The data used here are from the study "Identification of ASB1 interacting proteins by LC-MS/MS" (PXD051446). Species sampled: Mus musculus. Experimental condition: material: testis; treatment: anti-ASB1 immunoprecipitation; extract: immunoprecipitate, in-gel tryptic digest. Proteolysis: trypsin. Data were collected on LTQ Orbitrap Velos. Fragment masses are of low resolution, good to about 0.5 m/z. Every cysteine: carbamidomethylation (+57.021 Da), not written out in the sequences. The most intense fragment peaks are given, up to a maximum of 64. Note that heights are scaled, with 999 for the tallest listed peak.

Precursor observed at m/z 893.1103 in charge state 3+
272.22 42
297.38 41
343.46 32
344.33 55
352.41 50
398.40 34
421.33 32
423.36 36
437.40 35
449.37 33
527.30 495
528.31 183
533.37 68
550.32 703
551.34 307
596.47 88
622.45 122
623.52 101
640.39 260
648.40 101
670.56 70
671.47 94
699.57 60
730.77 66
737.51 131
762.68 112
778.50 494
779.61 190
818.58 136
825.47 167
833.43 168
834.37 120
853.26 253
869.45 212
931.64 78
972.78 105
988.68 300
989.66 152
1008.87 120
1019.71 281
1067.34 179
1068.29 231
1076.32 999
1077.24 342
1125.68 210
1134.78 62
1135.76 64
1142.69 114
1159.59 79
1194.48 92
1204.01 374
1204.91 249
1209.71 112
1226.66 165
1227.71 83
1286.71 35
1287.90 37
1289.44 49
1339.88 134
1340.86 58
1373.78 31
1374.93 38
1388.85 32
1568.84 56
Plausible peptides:
#1 QREQQAYMVGLSQDAFGQLPSAPR (confidence 0.99)
Formula: C115H181N35O37S; Calculated monoisotopic mass: 2676.3078 Da; Precursor mass error: +0.5 ppm; Order taken from the database: Q1-Q5, A6-V9, S12-A15, G17-Q18, P20-S21, P23-R24
Assignments: 1076.32: b19++, 527.30: y5, 1204.01: b22++, 1019.71: b18++, 640.39: y6, 853.26: b15++, 528.31: y5 isotope, 825.47: y8, 622.45: y6-H2O, 972.78: y9, 596.47: b10++, 670.56: b5, 1134.78: b9, 272.22: y2, 343.46: y3, 1373.78: y13